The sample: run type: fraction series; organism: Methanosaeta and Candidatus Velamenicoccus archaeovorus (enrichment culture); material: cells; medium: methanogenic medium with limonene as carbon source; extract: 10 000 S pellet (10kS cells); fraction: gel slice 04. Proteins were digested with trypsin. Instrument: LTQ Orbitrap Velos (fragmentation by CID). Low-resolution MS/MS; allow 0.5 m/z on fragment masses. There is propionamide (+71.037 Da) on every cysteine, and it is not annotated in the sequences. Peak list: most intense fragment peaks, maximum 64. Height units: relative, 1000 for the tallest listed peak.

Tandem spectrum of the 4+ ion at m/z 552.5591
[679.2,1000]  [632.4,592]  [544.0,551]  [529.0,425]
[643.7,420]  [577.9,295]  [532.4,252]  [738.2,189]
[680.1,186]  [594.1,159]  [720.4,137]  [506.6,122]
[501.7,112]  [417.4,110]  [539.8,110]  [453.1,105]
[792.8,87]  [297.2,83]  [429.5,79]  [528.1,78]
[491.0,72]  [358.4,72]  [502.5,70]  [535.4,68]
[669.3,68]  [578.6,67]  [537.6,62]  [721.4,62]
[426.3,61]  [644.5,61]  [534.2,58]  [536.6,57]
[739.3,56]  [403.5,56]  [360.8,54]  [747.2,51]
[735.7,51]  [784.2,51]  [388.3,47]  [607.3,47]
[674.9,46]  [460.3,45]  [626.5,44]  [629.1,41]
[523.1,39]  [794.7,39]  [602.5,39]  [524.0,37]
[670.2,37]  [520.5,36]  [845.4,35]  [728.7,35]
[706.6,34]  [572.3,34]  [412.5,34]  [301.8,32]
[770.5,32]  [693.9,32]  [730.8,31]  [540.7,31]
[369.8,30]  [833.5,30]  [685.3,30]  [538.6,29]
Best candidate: QGQYM(ox)NLAVLKDDLTLIKK
Estimated confidence: 99%
Modified residues: oxidation on M5 | Precursor error: +1.9 ppm | Neutral mass: 2206.207 Da | Stretches of unproven order: Q1-Y4, L10-L14, T15-L16, I17-K19
Ions assigned: b3-NH3 = 297.2, y3 = 388.3, y12+++ = 453.1, y14+++ = 529.0, y15+++ = 577.9, y10++ = 594.1, y5 = 602.5, y11++ = 643.7, y12++ = 679.2, b6-H2O = 720.4, b6-H2O iso1 = 721.4, b6 = 738.2, b6 iso1 = 739.3, y14++ = 792.8